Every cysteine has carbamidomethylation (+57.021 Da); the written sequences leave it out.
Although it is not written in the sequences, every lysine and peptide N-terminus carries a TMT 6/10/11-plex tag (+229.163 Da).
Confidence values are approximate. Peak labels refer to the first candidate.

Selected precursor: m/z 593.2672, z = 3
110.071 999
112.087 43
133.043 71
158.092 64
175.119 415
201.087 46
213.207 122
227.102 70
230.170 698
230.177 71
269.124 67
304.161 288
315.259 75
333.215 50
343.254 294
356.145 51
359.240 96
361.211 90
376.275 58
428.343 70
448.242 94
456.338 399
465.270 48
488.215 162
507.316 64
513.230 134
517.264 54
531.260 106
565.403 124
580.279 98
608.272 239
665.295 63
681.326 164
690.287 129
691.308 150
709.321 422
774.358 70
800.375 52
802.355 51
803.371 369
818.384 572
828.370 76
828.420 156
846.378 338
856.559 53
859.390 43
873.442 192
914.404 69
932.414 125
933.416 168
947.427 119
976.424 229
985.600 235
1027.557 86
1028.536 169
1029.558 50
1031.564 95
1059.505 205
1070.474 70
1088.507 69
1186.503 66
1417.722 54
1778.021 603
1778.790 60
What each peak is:
immonium H: 110.071
whole tag: 230.170
a_5: 818.384
b_4: 709.321
y_1: 175.119
y_6: 803.371
b_5: 846.378
y_2: 304.161
b_3: 608.272
a_4: 681.326
b_6^2: 488.215
b_4-H2O: 691.308
y_4-NH3: 513.230
y_5: 690.287
y_7: 932.414
a_3: 580.279
b_2: 448.242
b_1: 361.211
b_5-H2O: 828.370
immonium C(cam): 133.043
internal PE: 227.102
b_7: 1088.507
y_7-H2O: 914.404
y_1-NH3: 158.092
internal PEE: 356.145
a_1: 333.215
immonium R-NH3: 112.087
Best candidate: MSCTHELCPEER
Assignment confidence: 0.99
Formula: C68[13C]4H117N20[15N]O25S3
Calculated mass: 1776.7796 Da
Precursor mass error: +0.1 ppm
Backbone bonds with an ion: 9 of 11
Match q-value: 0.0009
Protein match: Nck-associated protein 1 (NCKAP1, Q9Y2A7)
Protein's organism: Homo sapiens
Neutral mass: 1776.780 Da
Stretches of unproven order: C8-E10

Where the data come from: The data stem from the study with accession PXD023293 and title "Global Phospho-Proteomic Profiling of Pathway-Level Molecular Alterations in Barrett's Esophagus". This sample is of Homo sapiens origin. The sample: material: esophageal biopsy; multiplexed: Barrett's esophagus, paired adjacent normal and non-Barrett's control biopsies. Cleaved with trypsin. Spectrometer: Q Exactive HF-X. Where isotope peaks gave a fragment's charge, it was converted to its singly charged m/z.